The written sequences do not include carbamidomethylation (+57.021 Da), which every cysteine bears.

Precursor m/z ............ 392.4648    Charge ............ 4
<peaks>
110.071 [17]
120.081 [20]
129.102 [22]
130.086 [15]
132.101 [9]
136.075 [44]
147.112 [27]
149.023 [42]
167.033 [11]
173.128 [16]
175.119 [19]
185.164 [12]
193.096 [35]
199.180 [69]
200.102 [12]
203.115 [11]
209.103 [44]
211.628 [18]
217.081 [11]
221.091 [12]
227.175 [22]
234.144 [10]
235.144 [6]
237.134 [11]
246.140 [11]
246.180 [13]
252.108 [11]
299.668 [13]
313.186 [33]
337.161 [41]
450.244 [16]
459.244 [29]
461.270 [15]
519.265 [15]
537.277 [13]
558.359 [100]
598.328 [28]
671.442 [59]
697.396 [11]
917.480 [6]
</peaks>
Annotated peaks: 147.11 = y1 +K; 234.14 = y2 +S; 461.27 = y4 +NL; 598.33 = y5 +H; 299.67 = y5++; 697.40 = y6 +V; 917.48 = y8 +GY; 459.24 = y8++; 209.10 = b2 +AH; 337.16 = b3 +Q; 450.24 = b4 +L; 537.28 = b5 +S; 129.10 = y1-H2O; 130.09 = y1-NH3; 519.27 = b5-H2O; 110.07 = immonium H; 136.08 = immonium Y
Sequences that fit:
1. AHQLSLGYVHNLSK | 0.65
2. AHQISLGYVHNLSK | 0.30
Mass alone cannot separate the I and L versions.

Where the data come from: The protein sample was treated with trypsin for digestion. Acquired on Q Exactive HF.